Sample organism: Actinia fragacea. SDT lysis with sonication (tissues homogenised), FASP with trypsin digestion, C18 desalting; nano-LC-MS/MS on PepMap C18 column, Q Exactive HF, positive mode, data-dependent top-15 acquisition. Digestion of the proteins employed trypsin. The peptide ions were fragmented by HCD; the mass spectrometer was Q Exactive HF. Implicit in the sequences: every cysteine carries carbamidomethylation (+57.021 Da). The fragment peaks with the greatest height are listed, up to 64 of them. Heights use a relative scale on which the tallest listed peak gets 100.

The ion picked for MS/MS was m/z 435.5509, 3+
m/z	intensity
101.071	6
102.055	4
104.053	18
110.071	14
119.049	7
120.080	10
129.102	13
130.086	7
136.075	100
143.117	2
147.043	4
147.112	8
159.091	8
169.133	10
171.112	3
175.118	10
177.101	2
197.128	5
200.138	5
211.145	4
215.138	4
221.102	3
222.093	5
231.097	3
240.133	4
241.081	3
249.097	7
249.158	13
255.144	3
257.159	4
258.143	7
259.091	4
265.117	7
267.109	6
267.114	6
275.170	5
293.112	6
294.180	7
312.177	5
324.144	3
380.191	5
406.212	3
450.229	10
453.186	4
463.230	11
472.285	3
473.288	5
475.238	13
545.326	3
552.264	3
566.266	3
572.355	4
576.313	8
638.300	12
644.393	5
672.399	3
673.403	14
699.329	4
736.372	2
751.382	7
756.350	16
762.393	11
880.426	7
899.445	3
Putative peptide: YLEHWLGMQK
Conf.: confident
PTMs: none; Elemental formula: C61H89N15O15S; Theoretical neutral mass: 1303.6383 Da; Intensity explained: 57%; Bonds covered: 6 of 9; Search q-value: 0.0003; Protein: phosphoenolpyruvate carboxykinase (GTP) (LOC116303070, A0A6P8IMW7); Residues: 515-524; Order not shown by the fragments: Y1-H4
Identified fragments:
101.071	6	imm Q
102.055	4	imm E
104.053	18	imm M
110.071	14	imm H
119.049	7	unknown
120.080	10	unknown
129.102	13	y1-H2O
130.086	7	y1-NH3
136.075	100	imm Y
143.117	2	LG-CO internal
147.043	4	unknown
147.112	8	y1
159.091	8	imm W
169.133	10	unknown
171.112	3	LG internal
175.118	10	unknown
177.101	2	unknown
197.128	5	unknown
200.138	5	unknown
211.145	4	unknown
215.138	4	unknown
221.102	3	unknown
222.093	5	unknown
231.097	3	unknown
240.133	4	unknown
241.081	3	unknown
249.097	7	EH-H2O internal
249.158	13	a2
255.144	3	unknown
257.159	4	y2-H2O
258.143	7	y2-NH3
259.091	4	unknown
265.117	7	unknown
267.109	6	EH internal
267.114	6	unknown
275.170	5	y2
293.112	6	unknown
294.180	7	unknown
312.177	5	unknown
324.144	3	HW internal
380.191	5	LEH internal
406.212	3	y3
450.229	10	b7++
453.186	4	EHW internal
463.230	11	y4
472.285	3	unknown
473.288	5	unknown
475.238	13	unknown
545.326	3	unknown
552.264	3	unknown
566.266	3	LEHW internal
572.355	4	unknown
576.313	8	y5
638.300	12	unknown
644.393	5	unknown
672.399	3	unknown
673.403	14	unknown
699.329	4	unknown
736.372	2	unknown
751.382	7	unknown
756.350	16	unknown
762.393	11	y6
880.426	7	unknown
899.445	3	b7